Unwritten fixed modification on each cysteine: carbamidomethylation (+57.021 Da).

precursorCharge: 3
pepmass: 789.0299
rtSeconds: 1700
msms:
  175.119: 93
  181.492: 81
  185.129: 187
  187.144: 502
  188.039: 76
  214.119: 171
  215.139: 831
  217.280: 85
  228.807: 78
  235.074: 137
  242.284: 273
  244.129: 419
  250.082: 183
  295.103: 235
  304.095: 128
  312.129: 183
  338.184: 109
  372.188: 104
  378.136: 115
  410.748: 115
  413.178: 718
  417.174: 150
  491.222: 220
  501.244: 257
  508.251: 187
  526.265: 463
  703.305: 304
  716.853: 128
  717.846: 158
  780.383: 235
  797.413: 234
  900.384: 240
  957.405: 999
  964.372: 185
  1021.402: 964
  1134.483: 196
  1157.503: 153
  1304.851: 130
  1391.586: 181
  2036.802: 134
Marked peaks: y1 +R 175.119, y2 +Y 338.184, y3 +Y 501.244, y5 +SD 703.305, y8 +GGM(ox) 964.372, y9 +G 1021.402, y10 +L 1134.483, b2 +AI 185.129, b8 797.413, y8-CH4SO 900.384, y9-CH4SO 957.405, y13-CH4SO 1391.586, b8-NH3 780.383
Suggested sequence: AIADNVNVLSM(ox)SLGGGM(ox)SDYYR
Posterior probability: 90%
Alternative assignments: none found
Molecular formula: C99H157N27O36S2
Theoretical neutral mass: 2364.0726 Da
Share of listed intensity explained: 40%
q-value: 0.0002
Order taken from the database: A1-I2, A3-V8, L9-S12, G15-M17, S18-D19

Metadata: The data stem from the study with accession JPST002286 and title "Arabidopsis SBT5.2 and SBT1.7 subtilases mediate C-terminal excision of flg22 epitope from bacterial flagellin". Sample details: organism: Arabidopsis thaliana; strain: Columbia; material: native 2D gel piece of submerged culture medium; genotype: wild type; medium: B5 liquid medium with 1% sucrose; extract: in-gel Lys-C/trypsin digest. Proteolysis: trypsin. Instrument: Q Exactive (fragmentation by HCD).